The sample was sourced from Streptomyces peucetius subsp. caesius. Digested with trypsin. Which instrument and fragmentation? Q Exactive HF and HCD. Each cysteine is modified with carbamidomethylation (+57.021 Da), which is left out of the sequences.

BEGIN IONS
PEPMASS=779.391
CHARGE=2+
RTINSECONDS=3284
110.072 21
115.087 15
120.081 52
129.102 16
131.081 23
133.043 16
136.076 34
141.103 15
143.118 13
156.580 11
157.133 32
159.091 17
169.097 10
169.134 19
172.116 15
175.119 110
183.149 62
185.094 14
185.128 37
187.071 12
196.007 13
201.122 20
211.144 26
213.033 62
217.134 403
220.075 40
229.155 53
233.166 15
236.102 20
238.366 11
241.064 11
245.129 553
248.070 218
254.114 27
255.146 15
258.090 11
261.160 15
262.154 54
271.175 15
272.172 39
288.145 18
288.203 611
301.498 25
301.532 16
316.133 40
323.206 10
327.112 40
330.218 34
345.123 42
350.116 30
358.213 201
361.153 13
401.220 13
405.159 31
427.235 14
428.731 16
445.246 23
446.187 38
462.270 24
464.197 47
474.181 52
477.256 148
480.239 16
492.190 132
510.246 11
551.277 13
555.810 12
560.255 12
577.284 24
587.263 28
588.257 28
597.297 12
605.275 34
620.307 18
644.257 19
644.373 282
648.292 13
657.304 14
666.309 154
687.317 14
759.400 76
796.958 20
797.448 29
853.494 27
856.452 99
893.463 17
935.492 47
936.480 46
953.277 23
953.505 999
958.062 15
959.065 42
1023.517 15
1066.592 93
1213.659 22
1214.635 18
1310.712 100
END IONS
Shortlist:
1. SCPFLPPDGIADIR | 99%
Modified residues: only the fixed ones | Source protein: Putative cytochrome P450 (cyp7863, Q70AS3) | Residues: 16-29 | Measured neutral mass: 1556.767 Da | Order not shown by the fragments: S1-C2, G9-D12
Peaks accounted for:
- 175.12: y1+
- 288.20: y2+
- 644.37: y6+
- 759.40: y7+
- 856.45: y8+
- 428.73: y8++
- 953.51: y9+
- 477.26: y9++
- 1066.59: y10+
- 1213.66: y11+
- 1310.71: y12+
- 248.07: b2+
- 345.12: b3+
- 492.19: b4+
- 605.28: b5+
- 271.18: y2-NH3+
- 935.49: y9-H2O+
- 936.48: y9-NH3+
- 327.11: b3-H2O+
- 474.18: b4-H2O+
- 587.26: b5-H2O+
- 220.08: a2+
- 464.20: a4+
- 577.28: a5+
- 157.13: internal IA-CO
- 183.15: internal LP-CO
- 185.13: internal IA
- 187.07: internal AD
- 211.14: internal LP
- 217.13: internal PF-CO
- 233.17: internal FL-CO
- 245.13: internal PF
- 258.09: internal CP
- 261.16: internal FL
- 358.21: internal PFL
- 405.16: internal CPF
- 120.08: imm F
- 133.04: imm C(cam)